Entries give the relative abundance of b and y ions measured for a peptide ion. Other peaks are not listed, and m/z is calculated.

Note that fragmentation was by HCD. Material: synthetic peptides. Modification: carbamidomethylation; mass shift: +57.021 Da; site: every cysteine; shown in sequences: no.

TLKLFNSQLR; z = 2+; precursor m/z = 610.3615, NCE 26
175.119 = 40 <y1>, 215.139 = 90 <b2>, 288.203 = 90 <y2>, 343.234 = 90 <b3>
382.706 = 100 <y6^2>, 416.262 = 270 <y3>, 439.248 = 639 <y7^2>, 456.318 = 300 <b4>
503.294 = 999 <y4>, 503.296 = 629 <y8^2>, 559.838 = 260 <y9^2>, 603.386 = 60 <b5>
617.337 = 559 <y5>, 717.429 = 20 <b6>, 764.405 = 569 <y6>, 877.489 = 739 <y7>
932.520 = 10 <b8>, 1005.584 = 240 <y8>, 1045.604 = 10 <b9>

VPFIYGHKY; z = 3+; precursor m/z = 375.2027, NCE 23
182.081 = 21 <y1>, 197.128 = 42 <b2>, 310.176 = 42 <y2>, 334.164 = 21 <y5^2>
390.706 = 42 <y6^2>, 447.235 = 21 <y3>, 457.281 = 11 <b4>, 464.240 = 179 <y7^2>
504.257 = 84 <y4>, 512.766 = 999 <y8^2>, 667.320 = 189 <y5>, 780.404 = 158 <y6>
927.472 = 63 <y7>

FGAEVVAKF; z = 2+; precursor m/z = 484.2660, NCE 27
166.086 = 280 <y1>, 205.097 = 999 <b2>, 276.134 = 400 <b3>, 282.181 = 20 <y5^2>
294.181 = 420 <y2>, 365.218 = 420 <y3>, 382.221 = 50 <y7^2>, 401.727 = 40 <b8^2>
405.177 = 300 <b4>, 410.732 = 30 <y8^2>, 464.287 = 480 <y4>, 504.245 = 220 <b5>
563.355 = 500 <y5>, 603.314 = 110 <b6>, 674.351 = 120 <b7>, 692.398 = 360 <y6>
763.435 = 440 <y7>, 802.446 = 80 <b8>, 820.456 = 819 <y8>

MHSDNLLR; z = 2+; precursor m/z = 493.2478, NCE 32
175.119 = 90 <y1>, 269.107 = 559 <b2>, 288.203 = 10 <y2>, 356.139 = 30 <b3>
401.287 = 10 <y3>, 427.728 = 619 <y7^2>, 515.330 = 150 <y4>, 630.357 = 130 <y5>
698.293 = 20 <b6>, 717.389 = 999 <y6>, 854.448 = 140 <y7>

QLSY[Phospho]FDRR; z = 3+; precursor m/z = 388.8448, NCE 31
166.114 = 370 <y2^2>, 175.119 = 220 <y1>, 223.627 = 60 <y3^2>, 297.161 = 210 <y4^2>
331.220 = 150 <y2>, 418.676 = 170 <y5^2>, 446.247 = 30 <y3>, 462.192 = 999 <y6^2>
495.708 = 30 <b7^2>, 518.734 = 90 <y7^2>

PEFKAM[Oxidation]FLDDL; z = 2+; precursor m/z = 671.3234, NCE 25
132.102 = 90 <y1>, 227.103 = 350 <b2>, 247.129 = 250 <y2>, 362.156 = 120 <y3>
374.171 = 80 <b3>, 434.207 = 80 <b7^2>, 475.240 = 80 <y4>, 490.749 = 170 <b8^2>
502.266 = 70 <b4>, 548.263 = 480 <b9^2>, 573.303 = 60 <b5>, 605.776 = 999 <b10^2>
622.308 = 110 <y5>, 720.339 = 130 <b6>, 867.407 = 80 <b7>, 968.476 = 60 <y8>
980.491 = 130 <b8>, 1095.518 = 140 <b9>, 1115.544 = 190 <y9>, 1210.545 = 50 <b10>
1244.587 = 70 <y10>

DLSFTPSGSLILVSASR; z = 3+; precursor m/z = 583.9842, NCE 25
175.119 = 112 <y1>, 229.118 = 214 <b2>, 316.150 = 112 <b3>, 316.690 = 112 <y6^2>
333.188 = 235 <y3>, 420.220 = 887 <y4>, 519.289 = 999 <y5>, 593.843 = 530 <y12^2>
632.373 = 866 <y6>, 644.367 = 336 <y13^2>, 745.457 = 122 <y7>, 761.417 = 122 <y15^2>
1005.489 = 245 <b10>, 1118.573 = 214 <b11>

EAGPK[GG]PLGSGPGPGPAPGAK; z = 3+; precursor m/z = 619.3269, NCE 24
147.113 = 30 <y1>, 201.087 = 80 <b2>, 258.108 = 40 <b3>, 270.661 = 30 <y6^2>
275.171 = 10 <y3>, 347.698 = 509 <y8^2>, 372.224 = 250 <y4>, 376.208 = 50 <y9^2>
424.735 = 999 <y10^2>, 443.261 = 10 <y5>, 453.246 = 440 <y11^2>, 476.248 = 10 <b9^2>
496.762 = 50 <y12^2>, 504.759 = 40 <b10^2>, 525.272 = 270 <y13^2>, 540.314 = 180 <y6>
553.285 = 30 <b11^2>, 581.796 = 90 <b12^2>, 630.341 = 839 <y15^2>, 658.833 = 10 <b14^2>
694.388 = 699 <y8>, 742.878 = 30 <b16^2>, 751.410 = 430 <y9>, 799.936 = 230 <y17^2>
807.436 = 70 <b7>, 828.447 = 390 <y18^2>, 848.462 = 300 <y10>, 863.965 = 20 <y19^2>
864.457 = 40 <b8>, 905.484 = 100 <y11>, 951.489 = 90 <b9>, 992.516 = 30 <y12>
1008.511 = 160 <b10>, 1049.537 = 50 <y13>, 1162.585 = 70 <b12>, 1259.674 = 50 <y15>